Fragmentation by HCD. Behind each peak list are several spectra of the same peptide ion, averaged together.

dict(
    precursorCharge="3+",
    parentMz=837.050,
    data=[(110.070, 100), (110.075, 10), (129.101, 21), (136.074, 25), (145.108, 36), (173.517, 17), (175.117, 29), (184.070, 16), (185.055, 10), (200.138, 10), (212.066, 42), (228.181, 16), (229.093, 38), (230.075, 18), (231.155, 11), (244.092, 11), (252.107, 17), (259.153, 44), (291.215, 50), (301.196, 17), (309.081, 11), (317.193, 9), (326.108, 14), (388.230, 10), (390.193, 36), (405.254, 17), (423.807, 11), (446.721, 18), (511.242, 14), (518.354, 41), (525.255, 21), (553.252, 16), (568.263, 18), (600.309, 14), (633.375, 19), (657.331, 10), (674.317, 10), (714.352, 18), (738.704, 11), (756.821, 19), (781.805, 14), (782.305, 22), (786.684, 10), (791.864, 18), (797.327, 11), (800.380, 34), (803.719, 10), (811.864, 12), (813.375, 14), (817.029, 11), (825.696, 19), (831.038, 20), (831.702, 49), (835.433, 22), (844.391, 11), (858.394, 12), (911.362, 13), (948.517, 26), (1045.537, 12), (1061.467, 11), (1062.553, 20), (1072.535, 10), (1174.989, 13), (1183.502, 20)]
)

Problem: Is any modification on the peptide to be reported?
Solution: Yes. Modification entry: an iTRAQ 4-plex tag on the N-terminus and an iTRAQ 4-plex tag on K17.

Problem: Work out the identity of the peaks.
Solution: 175.117 [y1], 518.354 [y3], 633.375 [y4], 317.193 [y4^2], 835.433 [y6], 948.517 [y7], 1062.553 [y8], 600.309 [y9^2], 657.331 [y10^2], 714.352 [y11^2], 800.380 [y13^2], 259.153 [b1], 390.193 [b2], 553.252 [b3], 1045.537 [y8-17], 791.864 [y13-17^2], 231.155 [a1], 525.255 [a3], 831.038 [prec-18^3], 229.093 [internal-NN], 230.075 [internal-DN], 244.092 [internal-EN], 252.107 [internal-NH], 388.230 [internal-DK[iTRAQ4plex]], 110.070 [imm. H], 136.074 [imm. Y], 145.108 [tag ion]

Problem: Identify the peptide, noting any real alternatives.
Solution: [iTRAQ4plex]-NMYENNGDNNHNISDDK[iTRAQ4plex]AR, probability 99%